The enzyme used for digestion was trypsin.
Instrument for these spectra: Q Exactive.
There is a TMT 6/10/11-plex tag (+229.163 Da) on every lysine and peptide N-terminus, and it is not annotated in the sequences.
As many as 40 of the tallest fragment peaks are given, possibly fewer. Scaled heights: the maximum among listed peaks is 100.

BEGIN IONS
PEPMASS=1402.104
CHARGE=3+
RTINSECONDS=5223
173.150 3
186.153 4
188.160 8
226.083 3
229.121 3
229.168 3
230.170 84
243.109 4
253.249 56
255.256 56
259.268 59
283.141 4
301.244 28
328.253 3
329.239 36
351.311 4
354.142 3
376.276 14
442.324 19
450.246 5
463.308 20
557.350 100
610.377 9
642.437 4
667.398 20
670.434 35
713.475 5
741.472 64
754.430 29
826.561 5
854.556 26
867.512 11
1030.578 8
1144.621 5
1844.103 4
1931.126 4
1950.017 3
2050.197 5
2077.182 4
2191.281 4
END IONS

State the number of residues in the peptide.
34 amino acid residues.

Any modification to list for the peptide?
Nope.

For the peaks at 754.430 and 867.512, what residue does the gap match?
The spacing comes out at 113.082. That corresponds to leucine or isoleucine (L/I), residue mass 113.084.

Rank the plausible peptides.
VLDLAIPVNRPGQLQSFLLSGNQNQQNYLSGFSK
How sure: 99%

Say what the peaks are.
intact tag at 230.170, NQ internal at 243.109, PGQ internal at 283.141, a1 at 301.244, b1 at 329.239, y1 at 376.276, b2 at 442.324, y2 at 463.308, b3 at 557.350, y3 at 610.377, a4 at 642.437, y4 at 667.398, b4 at 670.434, a5 at 713.475, b5 at 741.472, y5 at 754.430, a6 at 826.561, b6 at 854.556, y6 at 867.512, y7 at 1030.578, y8 at 1144.621, b15 at 1844.103, b16 at 1931.126, b18 at 2191.281

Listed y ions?
y1, y2, y3, y4, y5, y6, y7 and y8.

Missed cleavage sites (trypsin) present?
Zero.